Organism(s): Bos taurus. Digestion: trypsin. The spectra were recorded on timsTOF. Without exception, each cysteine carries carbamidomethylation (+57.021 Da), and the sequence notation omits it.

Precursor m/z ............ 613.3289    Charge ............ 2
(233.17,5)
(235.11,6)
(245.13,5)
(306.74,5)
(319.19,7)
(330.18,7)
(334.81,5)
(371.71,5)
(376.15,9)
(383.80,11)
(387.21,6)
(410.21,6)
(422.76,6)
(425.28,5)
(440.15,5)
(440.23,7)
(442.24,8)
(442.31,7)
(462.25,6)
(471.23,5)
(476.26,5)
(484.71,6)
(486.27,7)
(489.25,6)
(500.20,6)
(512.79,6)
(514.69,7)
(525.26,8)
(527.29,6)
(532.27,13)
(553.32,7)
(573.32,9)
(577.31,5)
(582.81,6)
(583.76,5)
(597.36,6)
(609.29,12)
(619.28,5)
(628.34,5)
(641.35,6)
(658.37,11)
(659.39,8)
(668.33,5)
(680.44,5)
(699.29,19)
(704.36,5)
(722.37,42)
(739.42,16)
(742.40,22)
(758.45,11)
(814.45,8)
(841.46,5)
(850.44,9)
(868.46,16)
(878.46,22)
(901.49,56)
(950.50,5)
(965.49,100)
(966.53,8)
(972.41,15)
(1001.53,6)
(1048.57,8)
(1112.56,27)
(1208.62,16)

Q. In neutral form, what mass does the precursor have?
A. Using (m/z − 1.00728) × 2, the mass is 1224.643 Da.

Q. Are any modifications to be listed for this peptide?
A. Yes. Mods: oxidation on M7.

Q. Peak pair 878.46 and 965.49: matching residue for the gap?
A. The gap equals 87.03 and corresponds to serine (S), which has a residue mass of 87.03.

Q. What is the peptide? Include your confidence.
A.
  LFSGVLM(ox)DLSK: 99%

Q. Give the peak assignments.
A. 965.49 is y9 | 901.49 is y9-CH4SO | 722.37 is y6 | 1112.56 is y10 | 878.46 is y8 | 609.29 is y5 | 658.37 is y6-CH4SO | 376.15 is internal LM(ox)D | 1048.57 is y10-CH4SO | 330.18 is b3-H2O | 486.27 is b5-H2O | 462.25 is y4 | 233.17 is a2 | 704.36 is y6-H2O